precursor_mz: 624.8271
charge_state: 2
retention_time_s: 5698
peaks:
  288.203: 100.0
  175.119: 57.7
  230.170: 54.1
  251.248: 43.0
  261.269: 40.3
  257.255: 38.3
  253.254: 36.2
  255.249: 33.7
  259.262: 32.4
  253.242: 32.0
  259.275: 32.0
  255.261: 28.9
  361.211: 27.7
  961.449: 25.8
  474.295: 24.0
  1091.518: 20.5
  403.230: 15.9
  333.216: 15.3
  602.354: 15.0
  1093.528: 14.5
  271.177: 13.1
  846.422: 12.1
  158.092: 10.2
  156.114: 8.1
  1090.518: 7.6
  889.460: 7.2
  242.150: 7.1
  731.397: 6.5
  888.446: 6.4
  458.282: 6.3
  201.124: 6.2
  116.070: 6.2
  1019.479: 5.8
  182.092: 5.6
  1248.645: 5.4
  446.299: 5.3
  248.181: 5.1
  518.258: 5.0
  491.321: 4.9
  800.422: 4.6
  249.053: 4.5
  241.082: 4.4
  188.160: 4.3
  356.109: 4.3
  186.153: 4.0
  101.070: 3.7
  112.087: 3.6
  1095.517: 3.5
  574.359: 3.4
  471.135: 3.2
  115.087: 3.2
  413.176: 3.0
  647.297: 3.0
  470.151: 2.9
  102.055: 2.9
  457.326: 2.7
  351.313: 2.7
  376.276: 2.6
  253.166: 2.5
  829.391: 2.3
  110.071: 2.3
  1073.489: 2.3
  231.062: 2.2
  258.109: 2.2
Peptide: [TMT6plex]-MLQEDDLR, 0.99
Formula: C49[13C]4H90N13[15N]O18S | Calculated monoisotopic mass: 1247.6383 Da | Precursor error: +1.1 ppm | Bond coverage: 7 of 7 | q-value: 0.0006 | Species: Mytilus galloprovincialis | Stretches of unproven order: none
Peak labels: 101.070 is Imm-Q, 102.055 is Imm-E, 112.087 is Imm-R-NH3, 158.092 is y1-NH3+, 175.119 is y1+, 230.170 is cleaved tag, 271.177 is y2-NH3+, 288.203 is y2+, 333.216 is a1+, 361.211 is b1+, 403.230 is y3+, 446.299 is a2+, 474.295 is b2+, 518.258 is y4+, 574.359 is a3+, 602.354 is b3+, 647.297 is y5+, 731.397 is b4+, 829.391 is b5-NH3+, 846.422 is b5+, 888.446 is y7+, 961.449 is b6+, 1248.645 is precursor+

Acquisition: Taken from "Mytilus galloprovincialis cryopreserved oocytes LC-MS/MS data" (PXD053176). The sample under study is from Mytilus galloprovincialis. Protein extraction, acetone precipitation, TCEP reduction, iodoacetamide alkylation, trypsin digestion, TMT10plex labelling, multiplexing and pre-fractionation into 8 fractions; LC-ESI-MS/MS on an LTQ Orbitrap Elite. The sample: material: oocytes; multiplexed conditions: seawater control, DMSO 1.5 M, ethylene glycol 1.5 M, each cryoprotectant with flash freezing or monitored slow freezing; fraction: 2. Proteolytic enzyme: trypsin. Data were collected on LTQ Orbitrap Elite.